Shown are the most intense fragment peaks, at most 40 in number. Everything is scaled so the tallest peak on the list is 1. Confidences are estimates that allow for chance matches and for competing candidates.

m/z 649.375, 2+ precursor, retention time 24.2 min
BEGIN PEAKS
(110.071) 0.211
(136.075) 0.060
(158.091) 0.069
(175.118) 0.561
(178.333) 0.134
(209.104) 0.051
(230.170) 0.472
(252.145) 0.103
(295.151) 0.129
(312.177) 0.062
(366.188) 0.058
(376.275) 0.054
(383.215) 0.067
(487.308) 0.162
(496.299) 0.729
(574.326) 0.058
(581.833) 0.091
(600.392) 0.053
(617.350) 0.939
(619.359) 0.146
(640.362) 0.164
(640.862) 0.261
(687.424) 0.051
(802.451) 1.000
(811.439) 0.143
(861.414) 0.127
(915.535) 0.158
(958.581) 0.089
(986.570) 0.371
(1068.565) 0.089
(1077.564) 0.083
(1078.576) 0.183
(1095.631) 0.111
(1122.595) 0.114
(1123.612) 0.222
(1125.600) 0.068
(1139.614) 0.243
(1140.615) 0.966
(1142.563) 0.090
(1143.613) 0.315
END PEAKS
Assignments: 175.118 (y1 +R), 312.177 (y2 +H), 383.215 (y3 +A), 496.299 (y4 +I), 811.439 (y7 +LSD), 487.308 (b2 +(tmt)-KE), 600.392 (b3 +L), 687.424 (b4 +S), 802.451 (b5 +D), 915.535 (b6 +I), 986.570 (b7 +A), 158.091 (y1-NH3), 295.151 (y2-NH3), 366.188 (y3-NH3), 958.581 (a7), 640.862 (precursor-NH3^2), 209.104 (int(AH)), 110.071 (imm H), 230.170 (cleaved tag)
Suggested sequence: (tmt)-KELSDIAHR (strong)
Chemical formula: C53[13C]4H97N16[15N]O17
Matched intensity: 52%
Cleavages seen: 7 of 8
Taxon: Homo sapiens
Measured neutral mass: 1296.735 Da
Order not fixed by the main ion series: K1-E2

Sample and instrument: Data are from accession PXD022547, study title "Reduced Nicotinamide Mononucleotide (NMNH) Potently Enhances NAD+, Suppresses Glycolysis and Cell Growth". This one is from Homo sapiens. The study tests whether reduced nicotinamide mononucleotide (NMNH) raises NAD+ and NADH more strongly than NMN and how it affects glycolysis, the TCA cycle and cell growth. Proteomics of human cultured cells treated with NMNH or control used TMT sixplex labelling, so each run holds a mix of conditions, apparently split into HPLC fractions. Recorded for this sample: material: cultured cells. Cleavage enzyme: trypsin. The instrument was Orbitrap Fusion Lumos, and the fragmentation method was HCD.